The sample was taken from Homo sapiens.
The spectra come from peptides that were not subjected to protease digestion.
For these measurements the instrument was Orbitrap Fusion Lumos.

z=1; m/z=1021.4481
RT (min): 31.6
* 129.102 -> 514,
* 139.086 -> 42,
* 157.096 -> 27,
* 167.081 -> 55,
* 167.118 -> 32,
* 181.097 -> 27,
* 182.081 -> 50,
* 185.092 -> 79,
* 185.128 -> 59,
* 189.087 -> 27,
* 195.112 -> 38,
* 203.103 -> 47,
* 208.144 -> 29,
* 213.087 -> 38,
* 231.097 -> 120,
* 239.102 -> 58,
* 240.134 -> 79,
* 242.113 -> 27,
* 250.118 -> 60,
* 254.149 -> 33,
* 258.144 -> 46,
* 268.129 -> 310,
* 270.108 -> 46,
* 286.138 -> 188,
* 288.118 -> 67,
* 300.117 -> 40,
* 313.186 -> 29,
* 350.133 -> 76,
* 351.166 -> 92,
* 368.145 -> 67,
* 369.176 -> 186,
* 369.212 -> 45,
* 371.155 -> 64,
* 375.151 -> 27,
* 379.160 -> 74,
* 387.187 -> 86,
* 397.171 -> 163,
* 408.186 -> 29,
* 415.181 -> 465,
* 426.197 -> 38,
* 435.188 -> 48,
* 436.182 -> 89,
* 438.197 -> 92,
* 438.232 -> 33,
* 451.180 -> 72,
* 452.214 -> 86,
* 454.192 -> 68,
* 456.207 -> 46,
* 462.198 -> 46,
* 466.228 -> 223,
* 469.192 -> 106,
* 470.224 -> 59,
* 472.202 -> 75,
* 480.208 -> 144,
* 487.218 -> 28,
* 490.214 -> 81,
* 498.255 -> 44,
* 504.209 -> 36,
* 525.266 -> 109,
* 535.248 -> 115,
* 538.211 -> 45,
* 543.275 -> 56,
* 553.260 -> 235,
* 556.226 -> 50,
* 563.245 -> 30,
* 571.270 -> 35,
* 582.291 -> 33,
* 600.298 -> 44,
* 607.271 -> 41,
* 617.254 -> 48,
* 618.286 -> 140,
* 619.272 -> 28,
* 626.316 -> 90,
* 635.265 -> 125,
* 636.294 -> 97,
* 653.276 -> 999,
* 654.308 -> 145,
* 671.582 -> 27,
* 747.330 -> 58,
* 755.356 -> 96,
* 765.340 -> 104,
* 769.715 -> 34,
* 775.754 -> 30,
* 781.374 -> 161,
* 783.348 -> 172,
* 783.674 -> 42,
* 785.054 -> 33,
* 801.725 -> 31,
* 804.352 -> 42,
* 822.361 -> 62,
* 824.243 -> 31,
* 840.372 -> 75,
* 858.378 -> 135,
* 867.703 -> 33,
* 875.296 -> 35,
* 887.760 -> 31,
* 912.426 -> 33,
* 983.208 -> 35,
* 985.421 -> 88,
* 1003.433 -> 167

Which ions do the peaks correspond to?
y1 (182.081); y2 (239.102); y3 (368.145); y4 (469.192); y5 (556.226); y6 (653.276); y7 (781.374); b3 (369.176); b4 (466.228); b5 (553.260); b6 (654.308); b7 (783.348); b8 (840.372); y3-H2O (350.133); y4-H2O (451.180); y5-H2O (538.211); y6-H2O (635.265); b5-H2O (535.248); b6-H2O (636.294); b7-H2O (765.340); b8-H2O (822.361); a2 (213.087); a4 (438.232); a5 (525.266); a6 (626.316); a7 (755.356); p-H2O (1003.433); internal PST-H2O (268.129); internal TEG-H2O (270.108); internal PST (286.138); internal TEG (288.118); internal KPS (313.186); internal STEG (375.151); internal PSTE (415.181); internal PSTEG (472.202)

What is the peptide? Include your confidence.
(-17.03)-QEKPSTEGY [secure]